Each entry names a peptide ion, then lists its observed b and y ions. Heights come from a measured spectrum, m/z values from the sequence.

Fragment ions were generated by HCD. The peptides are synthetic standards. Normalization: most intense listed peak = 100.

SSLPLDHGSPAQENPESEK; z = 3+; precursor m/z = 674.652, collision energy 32
Masse 147.1128 Int. 7 <y1>
Masse 175.0713 Int. 19 <b2>
Masse 276.1554 Int. 4 <y2>
Masse 288.1554 Int. 3 <b3>
Masse 295.1450 Int. 6 <y5++>
Masse 352.1665 Int. 1 <y6++>
Masse 363.1874 Int. 19 <y3>
Masse 385.2082 Int. 1 <b4>
Masse 447.7194 Int. 1 <b9++>
Masse 480.7171 Int. 1 <y8++>
Masse 492.2300 Int. 4 <y4>
Masse 496.2458 Int. 1 <b10++>
Masse 531.7643 Int. 1 <b11++>
Masse 564.7620 Int. 12 <y10++>
Masse 589.2828 Int. 58 <y5>
Masse 595.7936 Int. 1 <b12++>
Masse 608.2780 Int. 8 <y11++>
Masse 613.3192 Int. 1 <b6>
Masse 660.3149 Int. 1 <b13++>
Masse 703.3257 Int. 23 <y6>
Masse 705.3182 Int. 13 <y13++>
Masse 750.3781 Int. 1 <b7>
Masse 762.8317 Int. 8 <y14++>
Masse 807.3995 Int. 2 <b8>
Masse 819.3737 Int. 6 <y15++>
Masse 832.3683 Int. 23 <y7>
Masse 867.9001 Int. 100 <y16++>
Masse 894.4316 Int. 10 <b9>
Masse 924.4421 Int. 9 <y17++>
Masse 960.4269 Int. 12 <y8>
Masse 967.9581 Int. 1 <y18++>
Masse 1031.4640 Int. 5 <y9>
Masse 1062.5215 Int. 6 <b11>
Masse 1128.5167 Int. 17 <y10>
Masse 1190.5801 Int. 1 <b12>
Masse 1215.5488 Int. 4 <y11>
Masse 1272.5702 Int. 9 <y12>
Masse 1319.6227 Int. 1 <b13>
Masse 1409.6292 Int. 2 <y13>
Masse 1524.6561 Int. 1 <y14>

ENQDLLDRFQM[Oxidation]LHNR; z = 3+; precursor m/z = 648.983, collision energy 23
Masse 175.1190 Int. 4 <y1>
Masse 244.0928 Int. 22 <b2>
Masse 289.1619 Int. 3 <y2>
Masse 372.1514 Int. 10 <b3>
Masse 407.7031 Int. 3 <y6++>
Masse 426.2208 Int. 11 <y3>
Masse 487.1783 Int. 4 <b4>
Masse 539.3049 Int. 3 <y4>
Masse 559.2878 Int. 22 <y8++>
Masse 600.2624 Int. 10 <b5>
Masse 616.8013 Int. 54 <y9++>
Masse 630.3044 Int. 4 <b10++>
Masse 673.3433 Int. 97 <y10++>
Masse 686.3403 Int. 11 <y5>
Masse 713.3464 Int. 3 <b6>
Masse 729.8854 Int. 63 <y11++>
Masse 787.3988 Int. 100 <y12++>
Masse 814.3988 Int. 3 <y6>
Masse 828.8936 Int. 4 <b13++>
Masse 851.4281 Int. 82 <y13++>
Masse 908.4496 Int. 7 <y14++>

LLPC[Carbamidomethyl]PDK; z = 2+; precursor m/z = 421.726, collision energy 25
Masse 147.1128 Int. 3 <y1>
Masse 227.1754 Int. 22 <b2>
Masse 262.1397 Int. 1 <y2>
Masse 308.6416 Int. 62 <y5++>
Masse 359.1925 Int. 27 <y3>
Masse 365.1836 Int. 2 <y6++>
Masse 519.2231 Int. 6 <y4>
Masse 616.2759 Int. 100 <y5>
Masse 729.3600 Int. 2 <y6>

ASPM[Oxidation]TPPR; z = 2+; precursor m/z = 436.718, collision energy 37
Masse 175.1190 Int. 48 <y1>
Masse 272.1717 Int. 12 <y2>
Masse 357.6838 Int. 80 <y6++>
Masse 369.2245 Int. 73 <y3>
Masse 470.2722 Int. 100 <y4>
Masse 617.3076 Int. 51 <y5>
Masse 714.3604 Int. 15 <y6>

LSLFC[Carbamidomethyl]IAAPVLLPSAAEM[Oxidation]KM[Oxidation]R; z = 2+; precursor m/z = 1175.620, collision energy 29
Masse 175.1190 Int. 4 <y1>
Masse 461.2758 Int. 7 <b4>
Masse 621.3065 Int. 11 <b5>
Masse 734.3906 Int. 7 <b6>
Masse 737.8915 Int. 6 <y13++>
Masse 805.4277 Int. 16 <b7>
Masse 876.4648 Int. 21 <b8>
Masse 945.4859 Int. 7 <y17++>
Masse 1052.4863 Int. 43 <y9>
Masse 1072.5859 Int. 6 <b10>
Masse 1165.5704 Int. 17 <y10>
Masse 1278.6544 Int. 11 <y11>
Masse 1474.7756 Int. 100 <y13>
Masse 1545.8127 Int. 20 <y14>
Masse 1553.8760 Int. 9 <b15>
Masse 1616.8499 Int. 21 <y15>

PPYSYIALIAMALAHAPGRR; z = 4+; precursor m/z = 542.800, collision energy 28
Masse 439.2594 Int. 8 <y8++>
Masse 474.7780 Int. 22 <y9++>
Masse 540.2982 Int. 47 <y10++>
Masse 575.8167 Int. 100 <y11++>
Masse 608.2715 Int. 7 <b5>
Masse 632.3588 Int. 40 <y12++>
Masse 688.9008 Int. 12 <y13++>
Masse 721.3555 Int. 10 <b6>
Masse 724.4194 Int. 10 <y14++>
Masse 792.3926 Int. 27 <b7>
Masse 905.4767 Int. 37 <b8>

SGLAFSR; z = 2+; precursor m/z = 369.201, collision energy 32
Masse 145.0608 Int. 9 <b2>
Masse 175.1190 Int. 16 <y1>
Masse 258.1448 Int. 13 <b3>
Masse 262.1510 Int. 10 <y2>
Masse 409.2194 Int. 43 <y3>
Masse 480.2565 Int. 100 <y4>
Masse 593.3406 Int. 17 <y5>
Masse 650.3621 Int. 14 <y6>

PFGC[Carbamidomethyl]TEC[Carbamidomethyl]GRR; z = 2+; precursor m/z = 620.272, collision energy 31
Masse 175.1190 Int. 100 <y1>
Masse 245.1284 Int. 16 <b2>
Masse 302.1499 Int. 15 <b3>
Masse 498.2109 Int. 19 <y8++>
Masse 548.2722 Int. 23 <y4>
Masse 571.7451 Int. 68 <y9++>
Masse 692.2708 Int. 13 <b6>
Masse 1065.4241 Int. 43 <b9>

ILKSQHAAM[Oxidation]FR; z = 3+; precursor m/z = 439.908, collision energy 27
Masse 175.1190 Int. 2 <y1>
Masse 227.1754 Int. 10 <b2>
Masse 270.6336 Int. 1 <y4++>
Masse 306.1521 Int. 1 <y5++>
Masse 322.1874 Int. 2 <y2>
Masse 354.2136 Int. 4 <b6++>
Masse 355.2704 Int. 1 <b3>
Masse 374.6816 Int. 7 <y6++>
Masse 389.7321 Int. 2 <b7++>
Masse 425.2507 Int. 1 <b8++>
Masse 438.7109 Int. 2 <y7++>
Masse 442.3024 Int. 1 <b4>
Masse 469.2228 Int. 3 <y3>
Masse 482.2269 Int. 25 <y8++>
Masse 498.7684 Int. 1 <b9++>
Masse 540.2599 Int. 15 <y4>
Masse 546.2744 Int. 100 <y9++>
Masse 570.3610 Int. 1 <b5>
Masse 602.8164 Int. 63 <y10++>
Masse 611.2970 Int. 16 <y5>
Masse 707.4199 Int. 1 <b6>
Masse 748.3559 Int. 8 <y6>
Masse 876.4145 Int. 3 <y7>
Masse 963.4465 Int. 6 <y8>

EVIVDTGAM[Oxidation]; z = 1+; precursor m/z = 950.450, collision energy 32
Masse 166.0532 Int. 88 <y1>
Masse 229.1183 Int. 100 <b2>
Masse 237.0903 Int. 49 <y2>
Masse 294.1118 Int. 38 <y3>
Masse 342.2024 Int. 76 <b3>
Masse 395.1595 Int. 69 <y4>
Masse 441.2708 Int. 10 <b4>
Masse 510.1864 Int. 21 <y5>
Masse 556.2977 Int. 7 <b5>
Masse 609.2549 Int. 12 <y6>
Masse 657.3454 Int. 5 <b6>
Masse 714.3668 Int. 4 <b7>
Masse 722.3389 Int. 3 <y7>
Masse 785.4039 Int. 2 <b8>

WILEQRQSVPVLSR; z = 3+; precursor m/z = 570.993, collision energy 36
Masse 175.1190 Int. 14 <y1>
Masse 262.1510 Int. 3 <y2>
Masse 286.1818 Int. 5 <y5++>
Masse 300.1707 Int. 8 <b2>
Masse 375.2350 Int. 8 <y3>
Masse 413.2547 Int. 1 <b3>
Masse 474.3035 Int. 5 <y4>
Masse 521.3118 Int. 2 <y9++>
Masse 571.3562 Int. 66 <y5>
Masse 585.3411 Int. 31 <y10++>
Masse 649.8624 Int. 16 <y11++>
Masse 670.4246 Int. 3 <y6>
Masse 706.4044 Int. 100 <y12++>
Masse 757.4567 Int. 6 <y7>
Masse 762.9465 Int. 41 <y13++>
Masse 885.5153 Int. 7 <y8>
Masse 954.5156 Int. 2 <b7>
Masse 1041.5476 Int. 2 <b8>
Masse 1140.6160 Int. 1 <b9>
Masse 1237.6688 Int. 2 <b10>

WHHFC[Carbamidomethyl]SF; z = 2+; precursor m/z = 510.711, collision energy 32
Masse 166.0863 Int. 100 <y1>
Masse 253.1183 Int. 72 <y2>
Masse 304.6400 Int. 13 <b4++>
Masse 324.1455 Int. 32 <b2>
Masse 384.6554 Int. 15 <b5++>
Masse 413.1489 Int. 9 <y3>
Masse 428.1714 Int. 9 <b6++>
Masse 461.2044 Int. 65 <b3>
Masse 608.2728 Int. 17 <b4>
Masse 697.2762 Int. 10 <y5>
Masse 768.3035 Int. 9 <b5>
Masse 834.3351 Int. 14 <y6>
Masse 855.3355 Int. 4 <b6>

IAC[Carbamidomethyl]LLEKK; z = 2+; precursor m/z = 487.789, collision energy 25
Masse 147.1128 Int. 25 <y1>
Masse 185.1284 Int. 37 <b2>
Masse 275.2078 Int. 17 <y2>
Masse 395.7282 Int. 58 <y6++>
Masse 431.2468 Int. 59 <y7++>
Masse 458.2432 Int. 8 <b4>
Masse 630.4185 Int. 12 <y5>
Masse 700.3698 Int. 38 <b6>
Masse 790.4492 Int. 100 <y6>
Masse 861.4863 Int. 52 <y7>

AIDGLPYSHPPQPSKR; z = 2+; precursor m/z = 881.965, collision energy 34
Masse 175.1190 Int. 15 <y1>
Masse 185.1284 Int. 7 <b2>
Masse 300.1554 Int. 3 <b3>
Masse 357.1768 Int. 23 <b4>
Masse 470.2609 Int. 5 <b5>
Masse 487.2987 Int. 10 <y4>
Masse 517.2805 Int. 3 <y9++>
Masse 647.3386 Int. 25 <y11++>
Masse 712.4100 Int. 15 <y6>
Masse 732.3913 Int. 5 <y13++>
Masse 809.4628 Int. 100 <y7>
Masse 817.4091 Int. 11 <b8>
Masse 946.5217 Int. 11 <y8>
Masse 954.4680 Int. 4 <b9>
Masse 1033.5537 Int. 10 <y9>
Masse 1196.6171 Int. 6 <y10>
Masse 1276.6321 Int. 7 <b12>
Masse 1293.6698 Int. 59 <y11>